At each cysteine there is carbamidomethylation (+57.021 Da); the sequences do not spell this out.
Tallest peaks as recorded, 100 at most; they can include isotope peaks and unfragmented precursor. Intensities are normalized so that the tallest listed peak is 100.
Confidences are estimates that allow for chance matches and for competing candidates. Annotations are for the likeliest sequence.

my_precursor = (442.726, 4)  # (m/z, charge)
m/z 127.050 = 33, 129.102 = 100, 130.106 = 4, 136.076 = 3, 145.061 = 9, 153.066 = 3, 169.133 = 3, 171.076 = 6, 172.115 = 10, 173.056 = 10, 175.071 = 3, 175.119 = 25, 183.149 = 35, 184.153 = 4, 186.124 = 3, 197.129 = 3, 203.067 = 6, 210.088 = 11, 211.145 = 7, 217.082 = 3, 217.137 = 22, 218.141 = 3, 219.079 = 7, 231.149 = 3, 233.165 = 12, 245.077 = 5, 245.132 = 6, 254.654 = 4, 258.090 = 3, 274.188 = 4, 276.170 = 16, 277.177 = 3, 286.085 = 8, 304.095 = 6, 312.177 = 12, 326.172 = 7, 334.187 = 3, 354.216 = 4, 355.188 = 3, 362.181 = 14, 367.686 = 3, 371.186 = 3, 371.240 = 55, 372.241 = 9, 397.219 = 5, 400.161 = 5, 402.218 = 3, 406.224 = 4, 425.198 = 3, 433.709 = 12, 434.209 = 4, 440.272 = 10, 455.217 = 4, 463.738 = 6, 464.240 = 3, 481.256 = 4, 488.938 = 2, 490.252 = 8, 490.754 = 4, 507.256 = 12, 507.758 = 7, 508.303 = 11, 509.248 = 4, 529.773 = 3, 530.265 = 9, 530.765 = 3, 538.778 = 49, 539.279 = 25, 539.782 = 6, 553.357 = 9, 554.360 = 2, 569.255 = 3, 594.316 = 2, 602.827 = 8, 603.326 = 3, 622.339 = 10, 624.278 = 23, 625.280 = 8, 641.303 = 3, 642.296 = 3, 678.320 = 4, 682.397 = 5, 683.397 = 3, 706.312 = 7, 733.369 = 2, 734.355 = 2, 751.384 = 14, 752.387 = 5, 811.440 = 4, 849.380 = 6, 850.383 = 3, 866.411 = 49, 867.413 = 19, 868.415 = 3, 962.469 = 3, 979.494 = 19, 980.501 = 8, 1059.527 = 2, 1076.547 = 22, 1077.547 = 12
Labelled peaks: 145.061 -> a2; 169.133 -> PV-CO internal; 173.056 -> b2; 175.119 -> y1; 183.149 -> PI-CO internal; 184.153 -> PI-CO internal M+1; 186.124 -> y3++; 197.129 -> PV internal; 211.145 -> PI internal; 217.082 -> DE-CO internal; 217.137 -> ML-CO internal; 218.141 -> ML-CO internal M+1; 245.077 -> DE internal; 245.132 -> ML internal; 254.654 -> y4++; 274.188 -> y2; 276.170 -> FK internal; 286.085 -> b3-H2O; 304.095 -> b3; 326.172 -> PID internal; 334.187 -> HPV internal; 354.216 -> y3-NH3; 367.686 -> y6-NH3++; 371.240 -> y3; 372.241 -> y3 M+1; 402.218 -> y10+++; 425.198 -> y7-NH3++; 433.709 -> y7++; 434.209 -> y7++ M+1; 455.217 -> PIDE internal; 488.938 -> y12+++; 490.252 -> y8++; 490.754 -> y8++ M+1; 508.303 -> y4; 529.773 -> y9-H2O++; 530.265 -> y9-NH3++; 530.765 -> y9-NH3++ M+1; 538.778 -> y9++; 539.279 -> y9++ M+1; 539.782 -> y9++ M+2; 569.255 -> PIDEN internal; 594.316 -> y10-NH3++; 602.827 -> y10++; 603.326 -> y10++ M+1; 622.339 -> y5; 706.312 -> PIDENH internal; 733.369 -> y6-H2O; 734.355 -> y6-NH3; 751.384 -> y6; 752.387 -> y6 M+1; 849.380 -> y7-NH3; 850.383 -> y7-NH3 M+1; 866.411 -> y7; 867.413 -> y7 M+1; 868.415 -> y7 M+2; 962.469 -> y8-NH3; 979.494 -> y8; 980.501 -> y8 M+1; 1059.527 -> y9-NH3; 1076.547 -> y9; 1077.547 -> y9 M+1
Candidate: GDMLFKPIDENHPVR, probability 99%
Modified residues: none
Molecular formula: C78H122N22O23S
Calculated monoisotopic mass: 1766.8774 Da
Explained intensity: 62%
Bonds covered: 12 of 14
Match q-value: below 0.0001
Taxon: Streptococcus mutans
Residues the ladder does not order: G1-D2, L4-F5
Likely interfering peptide: ELHFDISDEELKHR [z=4] - 312.177 -> y2; 440.272 -> y3; 553.357 -> y4; 682.397 -> y5; 811.440 -> y6

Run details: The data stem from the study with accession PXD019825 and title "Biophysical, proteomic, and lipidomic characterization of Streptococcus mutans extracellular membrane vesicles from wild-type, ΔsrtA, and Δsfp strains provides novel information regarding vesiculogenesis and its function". The sample was obtained from Streptococcus mutans serotype C. Conditions of this sample: material: cytoplasmic membrane; medium: Terleckyj defined medium; genotype: srtA deletion. Proteolytic enzyme: trypsin. Acquisition instrument: Q Exactive HF.